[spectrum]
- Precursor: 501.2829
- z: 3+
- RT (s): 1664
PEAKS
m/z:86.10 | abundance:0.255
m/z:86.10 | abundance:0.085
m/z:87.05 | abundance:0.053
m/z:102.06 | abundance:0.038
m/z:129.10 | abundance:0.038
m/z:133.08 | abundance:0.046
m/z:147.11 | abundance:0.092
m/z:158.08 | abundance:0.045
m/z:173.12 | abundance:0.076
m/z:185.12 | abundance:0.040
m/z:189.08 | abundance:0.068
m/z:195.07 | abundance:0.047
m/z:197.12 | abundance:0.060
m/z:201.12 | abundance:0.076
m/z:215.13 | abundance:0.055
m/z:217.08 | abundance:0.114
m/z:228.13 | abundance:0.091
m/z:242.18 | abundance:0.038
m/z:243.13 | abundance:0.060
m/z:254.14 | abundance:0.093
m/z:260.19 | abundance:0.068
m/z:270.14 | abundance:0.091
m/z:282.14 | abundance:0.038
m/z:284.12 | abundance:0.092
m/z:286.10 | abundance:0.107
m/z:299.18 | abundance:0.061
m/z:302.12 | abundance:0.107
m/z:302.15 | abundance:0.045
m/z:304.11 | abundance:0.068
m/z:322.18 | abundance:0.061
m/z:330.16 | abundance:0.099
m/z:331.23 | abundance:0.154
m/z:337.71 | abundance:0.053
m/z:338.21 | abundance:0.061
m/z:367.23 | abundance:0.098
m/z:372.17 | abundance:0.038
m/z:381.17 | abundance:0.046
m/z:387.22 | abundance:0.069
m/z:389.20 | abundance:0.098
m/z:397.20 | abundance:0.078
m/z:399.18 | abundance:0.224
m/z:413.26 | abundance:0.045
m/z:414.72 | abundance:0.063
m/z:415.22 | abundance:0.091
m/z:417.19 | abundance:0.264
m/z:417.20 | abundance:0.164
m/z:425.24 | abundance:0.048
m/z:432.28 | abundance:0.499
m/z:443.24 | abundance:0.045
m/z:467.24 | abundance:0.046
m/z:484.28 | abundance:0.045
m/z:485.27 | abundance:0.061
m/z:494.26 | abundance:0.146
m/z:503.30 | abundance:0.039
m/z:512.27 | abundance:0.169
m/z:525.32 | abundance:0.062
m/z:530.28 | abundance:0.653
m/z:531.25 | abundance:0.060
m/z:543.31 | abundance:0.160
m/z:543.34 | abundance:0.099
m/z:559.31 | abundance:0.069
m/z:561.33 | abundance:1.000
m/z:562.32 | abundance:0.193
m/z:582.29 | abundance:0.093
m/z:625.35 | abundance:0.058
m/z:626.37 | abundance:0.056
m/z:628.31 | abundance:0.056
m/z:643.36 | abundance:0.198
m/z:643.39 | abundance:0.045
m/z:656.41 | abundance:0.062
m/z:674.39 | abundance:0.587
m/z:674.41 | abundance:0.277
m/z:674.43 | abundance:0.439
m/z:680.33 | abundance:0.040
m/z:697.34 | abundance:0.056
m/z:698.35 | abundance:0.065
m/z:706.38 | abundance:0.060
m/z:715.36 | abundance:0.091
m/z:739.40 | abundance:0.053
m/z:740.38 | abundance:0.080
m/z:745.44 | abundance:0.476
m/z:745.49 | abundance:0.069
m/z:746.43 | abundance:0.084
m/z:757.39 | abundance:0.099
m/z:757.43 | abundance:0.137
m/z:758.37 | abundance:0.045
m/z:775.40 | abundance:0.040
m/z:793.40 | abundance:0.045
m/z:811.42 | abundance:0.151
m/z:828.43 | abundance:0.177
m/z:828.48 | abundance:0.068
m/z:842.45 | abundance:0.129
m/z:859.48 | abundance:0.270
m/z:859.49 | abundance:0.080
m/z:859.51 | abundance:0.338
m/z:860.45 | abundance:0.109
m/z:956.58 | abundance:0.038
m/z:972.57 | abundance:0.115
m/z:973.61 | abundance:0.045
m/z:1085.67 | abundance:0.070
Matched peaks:
260.19,y2
331.23,y3
432.28,y4
561.33,y5
674.41,y6
337.71,y6++
745.44,y7
859.49,y8
972.57,y9
1085.67,y10
543.34,y10++
417.20,b4
530.28,b5
643.36,b6
828.43,b8
129.10,y1-H2O
543.31,y5-H2O
656.41,y6-H2O
842.45,y8-NH3
399.18,b4-H2O
512.27,b5-H2O
625.35,b6-H2O
739.40,b7-H2O
740.38,b7-NH3
811.42,b8-NH3
243.13,internal EI
286.10,internal SSE-H2O
304.11,internal SSE
330.16,internal SEI
415.22,internal ALET
86.10,immonium L/I
Potential peptides:
1. LSSEILNALETALK | 0.99
Molecular formula: C66H116N16O23; Calculated monoisotopic mass: 1500.8399 Da; Error: -8.7 ppm; Matched intensity: 48%; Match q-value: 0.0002; Measured neutral mass: 1500.827 Da

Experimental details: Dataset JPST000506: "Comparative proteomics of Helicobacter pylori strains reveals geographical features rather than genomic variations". Recorded for this sample: organism: Helicobacter pylori. The digestion used trypsin.